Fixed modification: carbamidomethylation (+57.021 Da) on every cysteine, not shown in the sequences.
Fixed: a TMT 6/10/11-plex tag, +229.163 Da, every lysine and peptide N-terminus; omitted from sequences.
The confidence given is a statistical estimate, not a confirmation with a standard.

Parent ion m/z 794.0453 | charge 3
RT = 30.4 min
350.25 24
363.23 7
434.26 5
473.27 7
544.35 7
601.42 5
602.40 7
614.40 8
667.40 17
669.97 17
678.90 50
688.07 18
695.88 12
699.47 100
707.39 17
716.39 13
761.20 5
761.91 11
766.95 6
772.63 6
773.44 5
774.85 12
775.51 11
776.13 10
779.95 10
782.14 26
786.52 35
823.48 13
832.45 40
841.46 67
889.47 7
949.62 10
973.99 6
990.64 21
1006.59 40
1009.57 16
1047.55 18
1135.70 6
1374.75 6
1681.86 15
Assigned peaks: 363.23 is y3, 434.26 is y4, 602.40 is y6, 699.47 is y7, 350.25 is y7(2+), 786.52 is y8, 949.62 is y9, 1006.59 is y10, 1135.70 is y11, 667.40 is y13(2+), 695.88 is y14(2+), 774.85 is y16(2+), 473.27 is b3, 544.35 is b4, 601.42 is b5, 775.51 is b7, 832.45 is b8, 889.47 is b9, 990.64 is b10, 1374.75 is b14, 688.07 is b14(2+), 716.39 is b15(2+), 1681.86 is b17, 841.46 is b17(2+), 973.99 is b20(2+), 1009.57 is b21(2+), 614.40 is b13-H2O(2+), 678.90 is b14-H2O(2+), 707.39 is b15-H2O(2+), 1047.55 is b11 or y23(2+)
Putative peptide: GADAGSSGGTGPTEGYSPPAASTR
Confidence: high
Competing matches: none
PTMs: only the fixed ones
Chemical formula: C95[13C]4H155N28[15N]O39
Taxon: Homo sapiens
Neutral mass: 2379.114 Da

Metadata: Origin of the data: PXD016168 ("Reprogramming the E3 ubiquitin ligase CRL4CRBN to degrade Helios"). The analysed material came from Homo sapiens. Sample conditions: run type: fraction series; strain: Jurkat; material: cells; health: T-cell acute lymphoblastic leukemia cell line; time: 4 hours; tmt channels: vehicle (DMSO) x3, ALV1 1 µM, ALV2 1 µM; fraction: 18. Enzymatic digestion was performed using trypsin. Run on Orbitrap Fusion Lumos, fragmented with CID. Fragment m/z values are accurate only to about 0.5.